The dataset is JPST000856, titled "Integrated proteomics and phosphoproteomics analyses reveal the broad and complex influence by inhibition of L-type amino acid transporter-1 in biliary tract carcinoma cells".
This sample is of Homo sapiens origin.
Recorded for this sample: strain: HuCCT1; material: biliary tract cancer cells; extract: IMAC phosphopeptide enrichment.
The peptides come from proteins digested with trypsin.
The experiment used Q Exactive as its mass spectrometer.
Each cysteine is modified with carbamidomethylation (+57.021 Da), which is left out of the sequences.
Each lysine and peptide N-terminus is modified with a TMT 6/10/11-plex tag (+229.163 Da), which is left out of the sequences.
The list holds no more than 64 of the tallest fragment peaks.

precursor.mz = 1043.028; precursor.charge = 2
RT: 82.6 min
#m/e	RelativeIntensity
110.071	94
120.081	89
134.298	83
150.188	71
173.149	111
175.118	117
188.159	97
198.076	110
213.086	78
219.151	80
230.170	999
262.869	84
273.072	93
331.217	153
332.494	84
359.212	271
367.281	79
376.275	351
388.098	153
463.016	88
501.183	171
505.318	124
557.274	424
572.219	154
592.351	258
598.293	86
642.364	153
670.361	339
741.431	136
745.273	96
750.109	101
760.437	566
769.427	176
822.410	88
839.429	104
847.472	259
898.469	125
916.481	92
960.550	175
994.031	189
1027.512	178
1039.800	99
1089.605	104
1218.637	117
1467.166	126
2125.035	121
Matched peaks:
376.275  y1
505.318  y2
592.351  y3
760.437  y5
847.472  y6
960.550  y7
1089.605  y8
1218.637  y9
359.212  b1
557.274  b3-H3PO4
670.361  b4-H3PO4
769.427  b5-H3PO4
898.469  b6-H3PO4
1027.512  b7-H3PO4
331.217  a1
994.031  parent-H3PO4^2
230.170  tag ion
Peptide: EES(ph)LVEELSPASEK - 99%
Modified residues: phosphorylation on S3
Monoisotopic mass: 2084.0332 Da
Explained intensity: 61%
Protein: Bcl-2-like protein 13 (BCL2L13, Q9BXK5)
Position in protein: 418-431
Species: Homo sapiens
Observed mass: 2084.041 Da